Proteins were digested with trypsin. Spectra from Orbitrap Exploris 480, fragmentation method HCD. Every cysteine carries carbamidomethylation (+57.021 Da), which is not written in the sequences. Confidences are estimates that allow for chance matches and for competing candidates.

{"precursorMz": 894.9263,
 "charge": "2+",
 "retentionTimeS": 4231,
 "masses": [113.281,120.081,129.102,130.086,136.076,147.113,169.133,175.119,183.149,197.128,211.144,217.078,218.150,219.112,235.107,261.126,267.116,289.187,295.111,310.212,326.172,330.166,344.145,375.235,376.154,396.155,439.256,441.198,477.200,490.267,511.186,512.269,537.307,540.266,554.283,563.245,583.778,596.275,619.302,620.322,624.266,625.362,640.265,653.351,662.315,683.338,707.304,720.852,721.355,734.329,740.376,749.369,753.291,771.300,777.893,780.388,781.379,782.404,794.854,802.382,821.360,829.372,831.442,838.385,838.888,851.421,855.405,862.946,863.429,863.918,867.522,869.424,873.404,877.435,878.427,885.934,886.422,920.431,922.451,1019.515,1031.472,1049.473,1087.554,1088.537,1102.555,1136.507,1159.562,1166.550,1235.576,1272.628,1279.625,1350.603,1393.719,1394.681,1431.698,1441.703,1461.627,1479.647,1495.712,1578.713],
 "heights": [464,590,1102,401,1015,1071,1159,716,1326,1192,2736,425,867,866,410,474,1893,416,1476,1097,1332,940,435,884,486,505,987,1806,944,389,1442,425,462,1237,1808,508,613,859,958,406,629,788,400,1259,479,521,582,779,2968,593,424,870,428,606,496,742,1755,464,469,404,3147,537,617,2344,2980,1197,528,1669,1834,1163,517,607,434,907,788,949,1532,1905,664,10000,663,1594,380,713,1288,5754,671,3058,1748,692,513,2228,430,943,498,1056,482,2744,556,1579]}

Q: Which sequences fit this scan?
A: LPVEDVSEVSDEDLSR (99%)

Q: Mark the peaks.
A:
m/z 1136.51: y10+
m/z 821.36: y7+
m/z 838.89: y15++ 13C
m/z 1479.65: y13+
m/z 211.14: b2+
m/z 838.39: y15++
m/z 1350.60: y12+
m/z 920.43: y8+
m/z 554.28: b5+
m/z 441.20: int(PVED)
m/z 1235.58: y11+
m/z 1049.47: y9+
m/z 1578.71: y14+
m/z 886.42: parent-NH3++
m/z 326.17: int(PVE)
m/z 183.15: a2+
m/z 653.35: b6+
m/z 540.27: int(PVEDV)
m/z 851.42: b8-H2O+
m/z 310.21: b3+
m/z 439.26: b4+
m/z 619.30: y5+
m/z 375.24: y3+
m/z 175.12: y1+
m/z 1031.47: y9-H2O+
m/z 869.42: b8+
m/z 734.33: y6+
m/z 1461.63: y13-H2O+
m/z 344.15: int(VED)
m/z 740.38: b7+
m/z 490.27: y4+
Likely interfering peptide: YMTDIM[+15.9949]PAANETFAAK (2+), giving y1+ 147.11, y2+ 218.15, y3+ 289.19, b2+ 295.11, b4+ 511.19, y5+ 537.31, b5+ 624.27, b6+ 771.30, y7+ 780.39, y10+ 1019.52, y11+ 1166.55, y14+ 1495.71